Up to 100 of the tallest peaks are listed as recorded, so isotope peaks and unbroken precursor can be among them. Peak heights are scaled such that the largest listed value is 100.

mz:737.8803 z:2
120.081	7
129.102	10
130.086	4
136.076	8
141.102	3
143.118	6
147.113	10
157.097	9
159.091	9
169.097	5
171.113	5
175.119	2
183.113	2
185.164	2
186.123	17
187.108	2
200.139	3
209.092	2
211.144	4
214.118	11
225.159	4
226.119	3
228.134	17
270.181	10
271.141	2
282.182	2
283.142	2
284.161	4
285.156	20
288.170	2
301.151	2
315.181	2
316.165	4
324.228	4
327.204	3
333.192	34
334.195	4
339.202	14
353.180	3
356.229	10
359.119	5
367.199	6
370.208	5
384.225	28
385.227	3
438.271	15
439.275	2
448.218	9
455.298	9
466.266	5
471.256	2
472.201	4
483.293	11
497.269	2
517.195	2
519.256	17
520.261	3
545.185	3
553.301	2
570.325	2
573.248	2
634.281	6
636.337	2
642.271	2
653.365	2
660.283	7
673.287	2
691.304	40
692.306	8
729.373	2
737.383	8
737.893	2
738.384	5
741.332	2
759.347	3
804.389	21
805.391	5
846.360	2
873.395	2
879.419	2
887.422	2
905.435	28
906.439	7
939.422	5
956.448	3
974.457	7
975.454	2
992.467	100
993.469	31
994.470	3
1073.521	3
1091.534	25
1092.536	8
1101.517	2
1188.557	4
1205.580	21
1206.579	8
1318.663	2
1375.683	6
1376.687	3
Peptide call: VGLNVSTIADGDWK, 99%
Chemical formula: C65H103N17O22
Error: -0.2 ppm
Backbone bonds with an ion: 11 of 13
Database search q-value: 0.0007
Precursor neutral mass: 1473.746 Da
Stretches of unproven order: A9-G11
Marked peaks:
| m/z | ion |
|---|---|
| 129.102 | a(2)+ |
| 130.086 | y(1)-NH3+ |
| 143.118 | GL-CO internal |
| 147.113 | y(1)+ |
| 157.097 | b(2)+ |
| 159.091 | Imm-W |
| 169.097 | VS-H2O internal |
| 171.113 | GL internal |
| 186.123 | NV-CO internal |
| 187.108 | VS internal |
| 200.139 | LN-CO internal |
| 214.118 | NV internal |
| 228.134 | LN internal |
| 270.181 | b(3)+ |
| 283.142 | NVS-H2O internal |
| 285.156 | GLN internal |
| 301.151 | NVS internal |
| 315.181 | y(2)-H2O+ |
| 316.165 | y(2)-NH3+ |
| 327.204 | LNV internal |
| 333.192 | y(2)+ |
| 334.195 | y(2)+ M+1 |
| 356.229 | a(4)+ |
| 359.119 | ADGD internal |
| 367.199 | b(4)-NH3+ |
| 384.225 | b(4)+ |
| 385.227 | b(4)+ M+1 |
| 448.218 | y(3)+ |
| 455.298 | a(5)+ |
| 466.266 | b(5)-NH3+ |
| 483.293 | b(5)+ |
| 553.301 | b(6)-NH3+ |
| 570.325 | b(6)+ |
| 653.365 | b(7)-H2O+ |
| 673.287 | y(6)-H2O+ |
| 691.304 | y(6)+ |
| 692.306 | y(6)+ M+1 |
| 729.373 | prec-NH3++ |
| 804.389 | y(7)+ |
| 805.391 | y(7)+ M+1 |
| 887.422 | y(8)-H2O+ |
| 905.435 | y(8)+ |
| 906.439 | y(8)+ M+1 |
| 974.457 | y(9)-H2O+ |
| 975.454 | y(9)-H2O+ M+1 |
| 992.467 | y(9)+ |
| 993.469 | y(9)+ M+1 |
| 994.470 | y(9)+ M+2 |
| 1073.521 | y(10)-H2O+ |
| 1091.534 | y(10)+ |
| 1092.536 | y(10)+ M+1 |
| 1188.557 | y(11)-NH3+ |
| 1205.580 | y(11)+ |
| 1206.579 | y(11)+ M+1 |
| 1318.663 | y(12)+ |
| 1375.683 | y(13)+ |
| 1376.687 | y(13)+ M+1 |

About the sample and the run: Protein digestion was performed with trypsin. The mass spectrometer used was Q Exactive HF, with HCD as the fragmentation method.